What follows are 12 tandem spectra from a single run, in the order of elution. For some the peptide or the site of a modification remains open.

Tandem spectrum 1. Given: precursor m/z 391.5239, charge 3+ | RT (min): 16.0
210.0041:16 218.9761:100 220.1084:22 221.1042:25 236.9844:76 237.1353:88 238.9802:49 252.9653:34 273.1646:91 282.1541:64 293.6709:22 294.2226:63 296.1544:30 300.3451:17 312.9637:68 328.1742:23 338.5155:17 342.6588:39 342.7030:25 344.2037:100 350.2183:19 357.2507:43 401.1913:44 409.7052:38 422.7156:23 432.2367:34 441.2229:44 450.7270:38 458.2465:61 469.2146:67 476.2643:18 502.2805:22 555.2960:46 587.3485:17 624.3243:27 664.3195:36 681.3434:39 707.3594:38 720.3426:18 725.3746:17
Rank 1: LVHTS[+79.9663]PNYR[+6.0201] 95%
Fragment ions:
- y2, 344.2037
- b3, 350.2183
- y3-NH3, 441.2229
- y3, 458.2465
- y4, 555.2960
- y5-H3PO4, 624.3243
- y6-H3PO4, 725.3746

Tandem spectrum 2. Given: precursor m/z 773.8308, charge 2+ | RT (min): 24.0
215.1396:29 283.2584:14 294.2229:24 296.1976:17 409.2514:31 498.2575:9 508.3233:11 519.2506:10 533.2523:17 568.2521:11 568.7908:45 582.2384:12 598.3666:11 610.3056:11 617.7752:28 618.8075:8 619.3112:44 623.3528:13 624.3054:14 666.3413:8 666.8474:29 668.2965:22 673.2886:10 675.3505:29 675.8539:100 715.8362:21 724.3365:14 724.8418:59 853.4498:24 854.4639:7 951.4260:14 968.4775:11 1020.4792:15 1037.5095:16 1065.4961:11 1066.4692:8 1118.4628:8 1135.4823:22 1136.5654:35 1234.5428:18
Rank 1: LTVS[+79.9663]DGES[+79.9663]GEEK[+4.0251]K[+4.0251] 99%
Fragment ions:
- b2, 215.1396
- y2, 283.2584
- b3-H2O, 296.1976
- b5-H3PO4, 498.2575
- y5, 598.3666
- y11-H3PO4 2+, 617.7752
- y12-H3PO4 2+, 668.2965
- precursor-H3PO4 2+, 724.8418
- y8-H3PO4, 853.4498
- y8, 951.4260
- y9-H3PO4, 968.4775
- y10-H3PO4, 1135.4823
- y11-H3PO4, 1234.5428

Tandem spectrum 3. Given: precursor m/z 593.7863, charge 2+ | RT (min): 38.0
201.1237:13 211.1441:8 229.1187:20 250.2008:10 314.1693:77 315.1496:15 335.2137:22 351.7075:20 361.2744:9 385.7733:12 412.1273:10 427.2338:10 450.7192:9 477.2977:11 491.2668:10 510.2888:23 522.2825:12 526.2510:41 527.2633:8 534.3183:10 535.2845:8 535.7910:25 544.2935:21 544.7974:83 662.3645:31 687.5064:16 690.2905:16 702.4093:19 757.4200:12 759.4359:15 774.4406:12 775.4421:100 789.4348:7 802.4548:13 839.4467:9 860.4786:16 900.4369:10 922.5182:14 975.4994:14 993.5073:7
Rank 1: LDTGPQSLS[+79.9663]GK[+4.0251] 50% / LDTGPQS[+79.9663]LSGK[+4.0251] 50%
The site of the modification is ambiguous.
Fragment ions, assuming the first:
- a2, 201.1237
- b2, 229.1187
- y7-H3PO4 2+, 351.7075
- y5-H3PO4, 477.2977
- precursor-H3PO4 2+, 544.7974
- y7-H3PO4, 702.4093
- y8-H3PO4, 759.4359
- y9-H3PO4, 860.4786
- y10-H3PO4, 975.4994

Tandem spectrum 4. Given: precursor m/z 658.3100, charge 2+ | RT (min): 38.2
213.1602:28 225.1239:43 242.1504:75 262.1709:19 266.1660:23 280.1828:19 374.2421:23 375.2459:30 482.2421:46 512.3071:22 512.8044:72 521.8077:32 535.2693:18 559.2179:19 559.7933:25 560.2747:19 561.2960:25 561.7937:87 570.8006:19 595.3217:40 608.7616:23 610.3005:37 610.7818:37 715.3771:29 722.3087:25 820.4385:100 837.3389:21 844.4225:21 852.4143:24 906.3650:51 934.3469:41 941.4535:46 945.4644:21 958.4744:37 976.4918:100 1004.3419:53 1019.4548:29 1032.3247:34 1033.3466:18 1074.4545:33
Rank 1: IQSS[+79.9663]PGALSEDK[+4.0251] 75% / IQS[+79.9663]SPGALSEDK[+4.0251] 15%
The site of the modification is ambiguous.
Fragment ions, assuming the first:
- b2-NH3, 225.1239
- b2, 242.1504
- y2, 266.1660
- y4, 482.2421
- y5, 595.3217
- y8, 820.4385
- y10-H3PO4, 976.4918

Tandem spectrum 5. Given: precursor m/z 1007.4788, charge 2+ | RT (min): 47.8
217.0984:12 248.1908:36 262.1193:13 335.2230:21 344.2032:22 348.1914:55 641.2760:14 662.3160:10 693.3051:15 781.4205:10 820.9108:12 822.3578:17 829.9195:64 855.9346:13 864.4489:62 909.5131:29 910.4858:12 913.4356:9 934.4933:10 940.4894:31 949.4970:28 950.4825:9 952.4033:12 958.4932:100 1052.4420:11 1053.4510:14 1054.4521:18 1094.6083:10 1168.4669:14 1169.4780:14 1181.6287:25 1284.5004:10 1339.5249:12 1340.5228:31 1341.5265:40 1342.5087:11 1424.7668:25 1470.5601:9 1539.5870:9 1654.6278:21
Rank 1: STPS[+79.9663]HGSVSSLNSTGSLSPK[+4.0251] 80% / S[+79.9663]TPSHGSVSSLNSTGSLSPK[+4.0251] 5%
The site of the modification is ambiguous.
Fragment ions, assuming the first:
- y2, 248.1908
- y3, 335.2230
- y16 2+, 781.4205
- y18-H3PO4 2+, 864.4489
- y18 2+, 913.4356
- precursor-H3PO4 2+, 958.4932
- y11, 1094.6083
- y12, 1181.6287
- y15, 1424.7668

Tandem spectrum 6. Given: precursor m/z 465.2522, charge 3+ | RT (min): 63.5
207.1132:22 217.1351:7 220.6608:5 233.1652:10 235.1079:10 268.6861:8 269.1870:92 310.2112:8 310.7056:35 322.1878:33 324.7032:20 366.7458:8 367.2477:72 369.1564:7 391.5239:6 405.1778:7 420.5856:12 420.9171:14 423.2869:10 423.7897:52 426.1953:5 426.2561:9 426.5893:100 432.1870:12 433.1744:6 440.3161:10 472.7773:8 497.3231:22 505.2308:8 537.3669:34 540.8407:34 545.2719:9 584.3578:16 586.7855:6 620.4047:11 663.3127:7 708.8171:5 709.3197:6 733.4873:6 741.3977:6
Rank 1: QSSFILT[+79.9663]PPR[+6.0201]R[+6.0201] 99%
Fragment ions:
- int(SF-CO), 207.1132
- y3 2+, 220.6608
- int(SF), 235.1079
- y4 2+, 269.1870
- y5-H3PO4 2+, 310.7056
- y6-H3PO4 2+, 367.2477
- y3-NH3, 423.2869
- y7-H3PO4 2+, 423.7897
- b4-H2O, 432.1870
- b4-NH3, 433.1744
- y3, 440.3161
- y7 2+, 472.7773
- y8-H3PO4 2+, 497.3231
- y4, 537.3669
- y9-H3PO4 2+, 540.8407
- b5-H2O, 545.2719
- y10-H3PO4 2+, 584.3578
- y5-H3PO4, 620.4047
- y6-H3PO4, 733.4873

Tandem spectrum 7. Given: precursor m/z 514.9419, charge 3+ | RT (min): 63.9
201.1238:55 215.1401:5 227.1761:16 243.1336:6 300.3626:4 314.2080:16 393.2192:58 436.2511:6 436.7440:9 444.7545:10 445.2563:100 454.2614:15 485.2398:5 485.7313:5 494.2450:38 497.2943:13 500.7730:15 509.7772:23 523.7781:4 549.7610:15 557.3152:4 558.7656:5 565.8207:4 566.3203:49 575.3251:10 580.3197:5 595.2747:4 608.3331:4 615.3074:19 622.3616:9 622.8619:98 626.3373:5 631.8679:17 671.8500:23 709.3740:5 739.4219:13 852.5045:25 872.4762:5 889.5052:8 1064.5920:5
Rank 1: SLLLEPPR[+6.0201]GT[+79.9663]PDR[+6.0201] 90%
Fragment ions:
- b2, 201.1238
- int(LE-CO), 215.1401
- int(LL), 227.1761
- int(LE), 243.1336
- b3, 314.2080
- y3, 393.2192
- y8-H3PO4 2+, 445.2563
- y8-H2O 2+, 485.2398
- y8-NH3 2+, 485.7313
- y8 2+, 494.2450
- y9-H3PO4 2+, 509.7772
- y9-H2O 2+, 549.7610
- y9 2+, 558.7656
- y10-H3PO4 2+, 566.3203
- int(PPR[+6.0201]GT[+79.9663]), 595.2747
- y10 2+, 615.3074
- y11-H3PO4 2+, 622.8619
- y11 2+, 671.8500
- y8-H3PO4, 889.5052

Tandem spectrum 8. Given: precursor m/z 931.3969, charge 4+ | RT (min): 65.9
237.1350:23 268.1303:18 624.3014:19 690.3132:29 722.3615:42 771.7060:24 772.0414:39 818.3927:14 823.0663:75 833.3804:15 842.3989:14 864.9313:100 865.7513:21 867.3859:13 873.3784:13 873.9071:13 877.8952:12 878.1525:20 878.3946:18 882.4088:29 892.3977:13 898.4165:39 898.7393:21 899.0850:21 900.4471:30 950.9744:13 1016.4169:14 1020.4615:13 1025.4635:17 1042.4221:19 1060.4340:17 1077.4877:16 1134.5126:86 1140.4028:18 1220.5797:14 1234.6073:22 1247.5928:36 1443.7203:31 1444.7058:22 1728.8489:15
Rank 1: TSIKS[+79.9663]HMS[+79.9663]GS[+79.9663]PGPGGSNTAPSTPVIGGSDKPGMEEK 10% / T[+79.9663]S[+79.9663]IKSHMSGS[+79.9663]PGPGGSNTAPSTPVIGGSDKPGMEEK 10% / T[+79.9663]SIKS[+79.9663]HMSGS[+79.9663]PGPGGSNTAPSTPVIGGSDKPGMEEK 10% / T[+79.9663]SIKSHMS[+79.9663]GS[+79.9663]PGPGGSNTAPSTPVIGGSDKPGMEEK 5%
The site of the modification is ambiguous.
Fragment ions, assuming the first:
- y12 2+, 624.3014
- y6, 690.3132
- y14 2+, 722.3615
- y24 3+, 771.7060
- y24 3+ M+1, 772.0414
- y26 3+, 823.0663
- y17 2+, 864.9313
- y18 2+, 900.4471
- y19 2+, 950.9744
- y9, 1020.4615
- y10, 1077.4877
- y11, 1134.5126
- y12, 1247.5928
- y14, 1443.7203
- y17, 1728.8489

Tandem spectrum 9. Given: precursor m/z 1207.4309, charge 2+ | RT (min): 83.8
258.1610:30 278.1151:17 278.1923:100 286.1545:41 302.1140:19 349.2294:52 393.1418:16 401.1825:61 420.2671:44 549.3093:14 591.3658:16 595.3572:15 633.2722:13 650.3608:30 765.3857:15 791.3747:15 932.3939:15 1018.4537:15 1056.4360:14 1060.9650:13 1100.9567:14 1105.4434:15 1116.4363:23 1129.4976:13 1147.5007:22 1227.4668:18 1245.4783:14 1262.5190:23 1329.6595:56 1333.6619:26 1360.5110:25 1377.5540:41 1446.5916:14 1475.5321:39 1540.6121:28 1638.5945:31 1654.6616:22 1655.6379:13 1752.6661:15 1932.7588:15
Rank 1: VWDYNYDDES[+79.9663]DS[+79.9663]DTEAAPR[+6.0201] 99%
Fragment ions:
- a2, 258.1610
- int(YN), 278.1151
- y2, 278.1923
- b2, 286.1545
- int(WD), 302.1140
- y3, 349.2294
- int(DYN), 393.1418
- b3, 401.1825
- y4, 420.2671
- y5, 549.3093
- y6, 650.3608
- y7, 765.3857
- y10-H3PO4, 1116.4363
- y11-H3PO4, 1245.4783
- y12-H3PO4, 1360.5110
- y13-H3PO4, 1475.5321
- y14-H3PO4, 1638.5945

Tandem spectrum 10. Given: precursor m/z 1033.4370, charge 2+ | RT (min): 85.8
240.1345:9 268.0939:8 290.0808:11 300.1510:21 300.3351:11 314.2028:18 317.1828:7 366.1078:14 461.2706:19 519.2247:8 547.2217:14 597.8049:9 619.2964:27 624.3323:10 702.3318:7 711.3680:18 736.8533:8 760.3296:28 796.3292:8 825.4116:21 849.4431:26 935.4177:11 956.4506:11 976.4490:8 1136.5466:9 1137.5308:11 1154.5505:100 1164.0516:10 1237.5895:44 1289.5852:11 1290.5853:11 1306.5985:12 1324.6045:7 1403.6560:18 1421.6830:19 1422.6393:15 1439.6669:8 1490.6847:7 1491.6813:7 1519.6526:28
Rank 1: GLEC[+57.0215]SPST[+79.9663]PTMNSYFYK[+4.0251] 90% / GLEC[+57.0215]SPS[+79.9663]TPTMNSYFYK[+4.0251] 10%
The site of the modification is ambiguous.
Fragment ions, assuming the first:
- int(EC[+57.0215]), 290.0808
- y2, 314.2028
- int(PST[+79.9663]), 366.1078
- y3, 461.2706
- a5, 519.2247
- b5, 547.2217
- y10-H3PO4 2+, 619.2964
- y4, 624.3323
- y5, 711.3680
- y12 2+, 760.3296
- y6, 825.4116
- y7, 956.4506
- y9-H2O, 1136.5466
- y9-NH3, 1137.5308
- y9, 1154.5505
- y10-H3PO4, 1237.5895
- y12-H3PO4, 1421.6830
- y12, 1519.6526

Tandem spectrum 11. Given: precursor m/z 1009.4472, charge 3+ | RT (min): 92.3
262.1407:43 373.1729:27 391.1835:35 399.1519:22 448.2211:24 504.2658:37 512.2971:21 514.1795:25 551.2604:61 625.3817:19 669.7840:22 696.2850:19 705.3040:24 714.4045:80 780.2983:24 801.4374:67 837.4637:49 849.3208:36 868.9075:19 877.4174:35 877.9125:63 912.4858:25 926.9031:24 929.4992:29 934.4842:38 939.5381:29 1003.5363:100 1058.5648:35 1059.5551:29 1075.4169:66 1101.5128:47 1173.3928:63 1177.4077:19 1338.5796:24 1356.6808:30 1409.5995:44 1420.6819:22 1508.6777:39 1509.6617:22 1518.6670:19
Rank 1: DMPHPLAGSSSEEAVGGDSTPS[+79.9663]PDLLM[+15.9949]AR[+6.0201] 90%
Fragment ions:
- y4, 512.2971
- y9 2+, 551.2604
- y5, 625.3817
- b13 2+, 669.7840
- b14 2+, 705.3040
- y7, 837.4637
- y9-H3PO4, 1003.5363
- y9, 1101.5128
- b13, 1338.5796
- b14, 1409.5995
- y14-H3PO4, 1420.6819
- b15, 1508.6777
- y14, 1518.6670

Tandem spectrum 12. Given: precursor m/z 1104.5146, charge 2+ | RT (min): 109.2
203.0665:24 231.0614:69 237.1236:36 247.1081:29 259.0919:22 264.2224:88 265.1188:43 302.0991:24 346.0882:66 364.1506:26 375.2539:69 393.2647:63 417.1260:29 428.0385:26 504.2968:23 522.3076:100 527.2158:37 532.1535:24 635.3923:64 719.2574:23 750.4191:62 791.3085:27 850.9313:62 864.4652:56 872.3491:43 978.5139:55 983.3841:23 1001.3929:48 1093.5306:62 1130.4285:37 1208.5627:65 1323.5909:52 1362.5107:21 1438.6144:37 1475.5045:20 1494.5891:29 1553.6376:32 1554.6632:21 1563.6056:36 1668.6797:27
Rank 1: not identified

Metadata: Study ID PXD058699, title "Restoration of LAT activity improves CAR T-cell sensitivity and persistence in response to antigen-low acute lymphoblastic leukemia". Sample source (organism): Homo sapiens. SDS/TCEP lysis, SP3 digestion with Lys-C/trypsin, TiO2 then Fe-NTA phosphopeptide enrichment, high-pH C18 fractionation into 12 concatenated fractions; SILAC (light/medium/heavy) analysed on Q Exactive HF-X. Sample conditions: strain: Jurkat (CD22BBz CAR clone) co-incubated with NALM6; material: cells; time: 15 min co-incubation; extract: phosphopeptides (TiO2 and Fe-NTA enrichment); fraction: high pH fraction 6. The enzyme used for digestion was trypsin. For these measurements the instrument was Q Exactive HF-X and fragmentation was done by HCD.